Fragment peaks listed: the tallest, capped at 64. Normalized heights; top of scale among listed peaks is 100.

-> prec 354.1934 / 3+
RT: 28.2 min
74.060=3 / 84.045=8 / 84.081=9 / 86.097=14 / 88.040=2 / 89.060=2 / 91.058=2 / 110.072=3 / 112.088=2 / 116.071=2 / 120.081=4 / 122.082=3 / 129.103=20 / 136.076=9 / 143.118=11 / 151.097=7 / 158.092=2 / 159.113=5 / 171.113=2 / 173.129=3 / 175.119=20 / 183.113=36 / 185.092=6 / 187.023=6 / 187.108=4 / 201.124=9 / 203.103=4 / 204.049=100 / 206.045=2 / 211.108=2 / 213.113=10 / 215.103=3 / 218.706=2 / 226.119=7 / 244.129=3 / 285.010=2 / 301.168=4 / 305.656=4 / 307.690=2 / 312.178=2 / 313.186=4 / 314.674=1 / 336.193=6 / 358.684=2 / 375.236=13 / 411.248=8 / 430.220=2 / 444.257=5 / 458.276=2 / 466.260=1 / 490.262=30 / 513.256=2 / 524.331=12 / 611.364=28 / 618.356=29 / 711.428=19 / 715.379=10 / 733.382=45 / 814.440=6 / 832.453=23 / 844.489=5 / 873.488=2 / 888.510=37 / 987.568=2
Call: EVVDKDSIR
Assignment confidence: 99%
PTMs: none
Chemical formula: C44H77N13O17
From protein: U5 small nuclear ribonucleoprotein 200 kDa helicase (SNRNP200, O75643)
Location: 2022-2030
Organism: Homo sapiens
Explained peaks: 175.12 y1 +R; 375.24 y3 +SI; 490.26 y4 +D; 618.36 y5 +K; 733.38 y6 +D; 832.45 y7 +V; 466.26 y8^2 +V; 158.09 y1-NH3; 301.17 y5-NH3^2; 715.38 y6-H2O; 358.68 y6-NH3^2; 814.44 y7-H2O; 211.11 b2-H2O; 201.12 a2; 84.05 E-H2O immonium; 84.08 K-NH3 immonium; 86.10 L/I immonium; 88.04 D immonium; 112.09 R-NH3 immonium

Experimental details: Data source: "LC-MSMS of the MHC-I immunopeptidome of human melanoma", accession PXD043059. This one is from Homo sapiens. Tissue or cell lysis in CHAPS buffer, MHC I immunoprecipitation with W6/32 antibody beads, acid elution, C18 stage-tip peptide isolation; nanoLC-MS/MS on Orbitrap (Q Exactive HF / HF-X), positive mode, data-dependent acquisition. The sample: extract: MHC class I immunoprecipitated peptides. Enzyme: none (no digestion step).